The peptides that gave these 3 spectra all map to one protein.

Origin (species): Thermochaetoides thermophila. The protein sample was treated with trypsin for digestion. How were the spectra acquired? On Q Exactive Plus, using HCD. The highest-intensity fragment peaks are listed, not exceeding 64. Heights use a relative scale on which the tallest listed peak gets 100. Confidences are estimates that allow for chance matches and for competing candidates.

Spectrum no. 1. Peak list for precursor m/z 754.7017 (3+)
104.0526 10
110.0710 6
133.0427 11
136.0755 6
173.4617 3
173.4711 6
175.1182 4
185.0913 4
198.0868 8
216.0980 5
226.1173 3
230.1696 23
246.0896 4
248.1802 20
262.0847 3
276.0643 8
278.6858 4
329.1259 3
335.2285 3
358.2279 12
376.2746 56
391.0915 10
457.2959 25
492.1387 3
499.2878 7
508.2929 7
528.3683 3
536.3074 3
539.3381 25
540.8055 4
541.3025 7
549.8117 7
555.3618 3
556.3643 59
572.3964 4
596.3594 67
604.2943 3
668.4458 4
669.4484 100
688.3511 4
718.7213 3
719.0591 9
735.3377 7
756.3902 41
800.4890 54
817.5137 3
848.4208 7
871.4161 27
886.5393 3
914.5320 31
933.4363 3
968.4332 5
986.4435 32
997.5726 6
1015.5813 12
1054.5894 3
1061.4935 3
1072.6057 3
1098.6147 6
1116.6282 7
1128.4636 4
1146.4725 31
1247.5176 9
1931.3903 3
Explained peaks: 376.2746 is y1 +K[+229.1629]; 539.3381 is y2 +Y; 596.3594 is y3 +G; 756.3902 is y4 +C[+57.0215]; 871.4161 is y5 +D; 986.4435 is y6 +D; 1146.4725 is y7 +C[+57.0215]; 1247.5176 is y8 +T; 358.2279 is b1 +[+229.1629]-Q; 457.2959 is b2 +V; 556.3643 is b3 +V; 669.4484 is b4 +L; 800.4890 is b5 +M; 914.5320 is b6 +N; 1015.5813 is b7 +T; 1116.6282 is b8 +T; 968.4332 is y6-H2O; 1128.4636 is y7-H2O; 997.5726 is b7-H2O; 1098.6147 is b8-H2O; 528.3683 is a3; 886.5393 is a6; 198.0868 is internal NT-H2O; 216.0980 is internal NT; 246.0896 is internal MN; 262.0847 is internal TC[+57.0215]; 276.0643 is internal C[+57.0215]D; 391.0915 is internal C[+57.0215]DD; 492.1387 is internal TC[+57.0215]DD; 104.0526 is immonium M; 133.0427 is immonium C(cam); 136.0755 is immonium Y; 230.1696 is cleaved tag
Top candidate: [+229.1629]-QVVLMNTTC[+57.0215]DDC[+57.0215]GYK[+229.1629] 0.99

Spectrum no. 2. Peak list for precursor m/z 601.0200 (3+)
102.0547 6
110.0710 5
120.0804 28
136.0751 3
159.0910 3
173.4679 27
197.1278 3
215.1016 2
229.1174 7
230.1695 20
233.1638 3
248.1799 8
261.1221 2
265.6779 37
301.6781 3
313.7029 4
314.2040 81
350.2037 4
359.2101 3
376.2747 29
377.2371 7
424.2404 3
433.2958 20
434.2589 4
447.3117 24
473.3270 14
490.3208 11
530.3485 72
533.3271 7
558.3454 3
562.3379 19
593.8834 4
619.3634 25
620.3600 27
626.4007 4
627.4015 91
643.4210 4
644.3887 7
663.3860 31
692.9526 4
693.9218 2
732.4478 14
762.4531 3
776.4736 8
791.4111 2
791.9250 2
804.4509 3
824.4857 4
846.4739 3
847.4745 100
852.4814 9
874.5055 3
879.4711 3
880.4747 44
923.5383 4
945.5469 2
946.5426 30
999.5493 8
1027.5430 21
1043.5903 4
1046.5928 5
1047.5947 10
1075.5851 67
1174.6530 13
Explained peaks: 376.2747 is y1 +K[+229.1629]; 433.2958 is y2 +G; 530.3485 is y3 +P; 265.6779 is y3^2+; 627.4015 is y4 +P; 314.2040 is y4^2+; 377.2371 is b1 +[+229.1629]-F; 490.3208 is b2 +I; 619.3634 is b3 +E; 732.4478 is b4 +L; 847.4745 is b5 +D; 946.5426 is b6 +V; 1075.5851 is b7 +E; 1174.6530 is b8 +V; 1047.5947 is a7; 197.1278 is internal VP; 215.1016 is internal DV; 229.1174 is internal LD; 102.0547 is immonium E; 120.0804 is immonium F; 230.1695 is cleaved tag
Top candidate: [+229.1629]-FIELDVEVPPGK[+229.1629] 0.99

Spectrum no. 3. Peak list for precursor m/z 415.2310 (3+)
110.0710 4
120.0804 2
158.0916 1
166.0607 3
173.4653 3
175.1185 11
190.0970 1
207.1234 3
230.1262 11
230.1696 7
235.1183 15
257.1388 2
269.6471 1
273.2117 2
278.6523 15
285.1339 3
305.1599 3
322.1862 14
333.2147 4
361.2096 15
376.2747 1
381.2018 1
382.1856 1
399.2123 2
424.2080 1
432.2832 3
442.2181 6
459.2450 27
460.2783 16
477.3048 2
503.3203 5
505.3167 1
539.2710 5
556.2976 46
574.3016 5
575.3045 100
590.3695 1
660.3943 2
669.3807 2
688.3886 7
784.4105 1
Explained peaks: 175.1185 is y1 +R; 322.1862 is y2 +F; 459.2450 is y3 +H; 230.1262 is y3^2+; 556.2976 is y4 +P; 278.6523 is y4^2+; 669.3807 is y5 +I; 784.4105 is y6 +D; 361.2096 is b1 +[+229.1629]-M; 460.2783 is b2 +V; 575.3045 is b3 +D; 688.3886 is b4 +I; 158.0916 is y1-NH3; 305.1599 is y2-NH3; 442.2181 is y3-NH3; 539.2710 is y4-NH3; 333.2147 is a1; 432.2832 is a2; 660.3943 is a4; 207.1234 is internal PH-CO; 235.1183 is internal PH; 257.1388 is internal HF-CO; 285.1339 is internal HF; 382.1856 is internal PHF; 110.0710 is immonium H; 120.0804 is immonium F; 230.1696 is cleaved tag
Top candidate: [+229.1629]-MVDIPHFR 0.99

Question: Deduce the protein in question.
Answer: Zinc finger domain-containing protein (CTHT_0005220, G0RY32, Chaetomium thermophilum).

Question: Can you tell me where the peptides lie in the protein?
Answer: FIELDVEVPPGK (111-122), MVDIPHFR (255-262), QVVLMNTTCDDCGYK (263-277).

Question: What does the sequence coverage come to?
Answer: The peptides include 35 of the 468 residues of the protein (7%).